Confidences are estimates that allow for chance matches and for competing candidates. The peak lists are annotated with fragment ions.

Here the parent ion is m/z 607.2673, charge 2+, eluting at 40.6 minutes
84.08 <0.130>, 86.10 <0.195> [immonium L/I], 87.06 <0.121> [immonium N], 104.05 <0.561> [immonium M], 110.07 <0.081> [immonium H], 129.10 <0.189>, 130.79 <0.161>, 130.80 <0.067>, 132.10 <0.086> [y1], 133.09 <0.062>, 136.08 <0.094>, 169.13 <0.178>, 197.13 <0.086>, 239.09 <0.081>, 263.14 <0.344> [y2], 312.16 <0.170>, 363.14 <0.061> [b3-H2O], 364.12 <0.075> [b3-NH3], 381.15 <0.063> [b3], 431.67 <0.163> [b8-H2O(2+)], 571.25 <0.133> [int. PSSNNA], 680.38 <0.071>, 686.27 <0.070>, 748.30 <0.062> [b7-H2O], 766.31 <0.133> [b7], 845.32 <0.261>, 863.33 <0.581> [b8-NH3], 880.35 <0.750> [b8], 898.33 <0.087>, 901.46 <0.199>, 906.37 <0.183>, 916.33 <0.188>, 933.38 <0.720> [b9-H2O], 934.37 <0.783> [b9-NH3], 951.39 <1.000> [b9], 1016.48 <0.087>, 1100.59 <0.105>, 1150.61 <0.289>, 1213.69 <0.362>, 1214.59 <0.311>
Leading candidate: QHDPSSNNAML (99%)
Molecular formula: C48H76N16O19S
Monoisotopic mass: 1212.5193 Da
Mass error: +0.6 ppm
Explained intensity: 63%
Bonds covered: 5 of 10
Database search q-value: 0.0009
From protein: Transformation/transcription domain-associated protein (TRRAP, Q9Y4A5)
Protein positions: 3022-3032
Stretches of unproven order: Q1-D3, P4-N7

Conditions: Taxonomy: Homo sapiens. The sample: material: lung tumor tissue; clinical group: non-small cell lung carcinoma; extract: MHC class I immunoprecipitation (W6/32), eluted peptides. Proteolytic digestion was not part of the sample preparation. Which instrument? orbitrap.